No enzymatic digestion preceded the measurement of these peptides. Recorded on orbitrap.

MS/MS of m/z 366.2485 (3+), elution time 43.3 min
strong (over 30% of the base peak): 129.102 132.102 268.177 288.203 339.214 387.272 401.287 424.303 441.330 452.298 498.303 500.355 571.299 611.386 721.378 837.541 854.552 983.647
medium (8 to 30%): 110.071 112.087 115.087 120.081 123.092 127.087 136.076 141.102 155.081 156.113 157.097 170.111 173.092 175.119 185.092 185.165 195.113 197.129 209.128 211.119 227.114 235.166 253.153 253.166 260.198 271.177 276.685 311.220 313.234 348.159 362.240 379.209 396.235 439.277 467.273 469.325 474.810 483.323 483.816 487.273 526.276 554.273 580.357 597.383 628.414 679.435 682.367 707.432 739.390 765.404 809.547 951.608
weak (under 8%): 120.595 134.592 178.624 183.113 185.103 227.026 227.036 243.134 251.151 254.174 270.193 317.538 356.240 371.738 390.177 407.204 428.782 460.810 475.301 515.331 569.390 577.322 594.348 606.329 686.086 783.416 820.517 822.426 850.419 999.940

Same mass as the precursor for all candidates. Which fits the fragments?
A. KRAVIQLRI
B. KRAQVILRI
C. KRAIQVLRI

Answer: C
Matches among the b and y ions: 7 for A, 7 for B and 11 for C.

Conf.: 0.99
Fragment ions: 132.102 (y(1) +I), 288.203 (y(2) +R), 401.287 (y(3) +L), 500.355 (y(4) +V), 628.414 (y(5) +Q), 356.240 (b(3) +KRA), 178.624 (b(3)^2), 469.325 (b(4) +I), 235.166 (b(4)^2), 597.383 (b(5) +Q), 483.323 (b(8)^2 +VLR), 270.193 (y(2)-18), 271.177 (y(2)-17), 611.386 (y(5)-17), 951.608 (y(8)-17), 268.177 (b(2)-17), 134.592 (b(2)-17^2), 339.214 (b(3)-17), 170.111 (b(3)-17^2), 452.298 (b(4)-17), 580.357 (b(5)-17), 474.810 (b(8)-17^2), 441.330 (a(4)), 569.390 (a(5)), 112.087 (R-17 immonium)